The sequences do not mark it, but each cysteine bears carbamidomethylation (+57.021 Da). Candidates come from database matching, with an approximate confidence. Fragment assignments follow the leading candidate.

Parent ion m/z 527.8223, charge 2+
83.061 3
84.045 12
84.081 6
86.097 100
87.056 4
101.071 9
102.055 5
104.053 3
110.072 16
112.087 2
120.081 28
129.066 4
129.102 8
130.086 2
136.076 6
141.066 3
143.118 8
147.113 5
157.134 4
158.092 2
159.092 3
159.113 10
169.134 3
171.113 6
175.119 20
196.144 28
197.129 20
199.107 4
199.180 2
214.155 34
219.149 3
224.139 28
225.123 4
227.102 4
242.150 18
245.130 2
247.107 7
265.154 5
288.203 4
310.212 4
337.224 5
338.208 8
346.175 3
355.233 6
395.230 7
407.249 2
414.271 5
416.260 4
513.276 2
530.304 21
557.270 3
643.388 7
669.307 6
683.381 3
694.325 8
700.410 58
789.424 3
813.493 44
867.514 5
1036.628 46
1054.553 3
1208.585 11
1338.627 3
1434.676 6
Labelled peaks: 175.119 = y1 +R | 288.203 = y2 +L | 416.260 = y3 +Q | 530.304 = y4 +N | 643.388 = y5 +L | 700.410 = y6 +G | 813.493 = y7 +I | 407.249 = y7^2 | 242.150 = b2 +QL | 355.233 = b3 +I | 158.092 = y1-17 | 513.276 = y4-17 | 683.381 = y6-17 | 224.139 = b2-18 | 225.123 = b2-17 | 337.224 = b3-18 | 338.208 = b3-17 | 395.230 = b4-17 | 101.071 = a1 | 214.155 = a2 | 143.118 = int. IG-28 | 171.113 = int. IG | 84.045 = imm(Q-17) | 86.097 = imm(L/I) | 87.056 = imm(N) | 112.087 = imm(R-17)
Shortlist:
- QLIGLNQLR: 99%
Calculated mass: 1053.6295 Da | Residues whose order the peaks leave open: Q1-L2

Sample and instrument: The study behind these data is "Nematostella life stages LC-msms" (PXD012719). The specimen is from Nematostella vectensis. For digestion, trypsin was used. MS instrument: Q Exactive. Multiply charged fragments may be listed at their singly charged m/z, since the data were charge-deconvoluted.